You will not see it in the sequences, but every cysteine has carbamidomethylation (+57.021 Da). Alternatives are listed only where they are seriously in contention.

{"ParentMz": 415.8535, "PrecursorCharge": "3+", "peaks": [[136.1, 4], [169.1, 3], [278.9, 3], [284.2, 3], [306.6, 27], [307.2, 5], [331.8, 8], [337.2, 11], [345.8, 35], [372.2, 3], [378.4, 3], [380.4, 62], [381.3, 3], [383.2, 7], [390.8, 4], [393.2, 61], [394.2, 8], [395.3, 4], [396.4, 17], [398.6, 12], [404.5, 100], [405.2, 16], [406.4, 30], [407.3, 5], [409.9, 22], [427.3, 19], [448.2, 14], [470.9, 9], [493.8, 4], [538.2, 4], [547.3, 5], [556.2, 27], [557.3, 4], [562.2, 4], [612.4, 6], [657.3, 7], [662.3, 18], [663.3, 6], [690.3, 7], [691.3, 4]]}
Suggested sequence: YHFNQYSMR (confidence 0.99)
Matched intensity: 37%
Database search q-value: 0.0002
Order not shown by the fragments: Y1-F3, M8-R9
Fragment matches:
  393.2 y3
  556.2 y4
  278.9 y4++
  448.2 b3
  562.2 b4
  690.3 b5
  345.8 b5++
  427.3 b6++
  470.9 b7++
  538.2 y4-H2O
  409.9 p-H2O+++
  394.2 y3 iso1
  557.3 y4 iso1

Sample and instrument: Sample organism: Magallana gigas. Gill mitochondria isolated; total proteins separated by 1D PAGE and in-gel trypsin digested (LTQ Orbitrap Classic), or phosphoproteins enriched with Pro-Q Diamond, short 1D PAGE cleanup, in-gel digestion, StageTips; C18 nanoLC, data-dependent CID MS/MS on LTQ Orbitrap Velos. Conditions of this sample: material: gill mitochondria; extract: phosphoprotein-enriched mitochondrial proteins. Protease for the digest: trypsin. Fragments were measured at unit resolution, so match them within 0.5 m/z.